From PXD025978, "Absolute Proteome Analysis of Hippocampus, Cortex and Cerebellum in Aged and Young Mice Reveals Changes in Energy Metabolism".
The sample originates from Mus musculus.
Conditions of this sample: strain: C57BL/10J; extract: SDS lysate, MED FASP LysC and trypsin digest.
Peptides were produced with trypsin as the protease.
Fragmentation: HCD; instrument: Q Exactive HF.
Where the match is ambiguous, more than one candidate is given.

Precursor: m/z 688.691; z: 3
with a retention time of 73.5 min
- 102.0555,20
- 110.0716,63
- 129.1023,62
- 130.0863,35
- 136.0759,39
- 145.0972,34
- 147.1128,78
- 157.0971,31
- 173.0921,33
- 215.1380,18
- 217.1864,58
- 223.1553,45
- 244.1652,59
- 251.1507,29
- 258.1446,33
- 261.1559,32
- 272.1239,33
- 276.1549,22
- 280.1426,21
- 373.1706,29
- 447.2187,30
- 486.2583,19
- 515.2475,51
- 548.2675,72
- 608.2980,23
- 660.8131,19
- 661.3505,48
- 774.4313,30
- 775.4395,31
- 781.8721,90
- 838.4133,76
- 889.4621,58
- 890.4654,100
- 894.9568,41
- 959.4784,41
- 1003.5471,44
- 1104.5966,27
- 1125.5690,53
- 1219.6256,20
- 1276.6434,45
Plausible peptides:
#1 MRRDQLNDQYLELLEK: 90%
Chemical formula: C88H146N26O29S
Calculated mass: 2063.0470 Da
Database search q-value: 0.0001
Source protein: Coiled-coil domain-containing protein 93 (Ccdc93, Q7TQK5)
Protein positions: 584-599
Protein's organism: Mus musculus
Neutral mass: 2063.051 Da
Order not fixed by the main ion series: M1-D4, Q5-D8, Q9-Y10, L11-E12
Peaks accounted for:
- 147.11: y1 +K
- 276.15: y2 +E
- 280.14: b4++
- 515.25: b8++
- 660.81: b10++ +QY
- 781.87: b12++ +LE
- 838.41: b13++ +L
- 894.96: b14++ +L
- 959.48: b15++ +E
- 129.10: y1-H2O
- 130.09: y1-NH3
- 258.14: y2-H2O
- 102.06: Imm-E
- 136.08: Imm-Y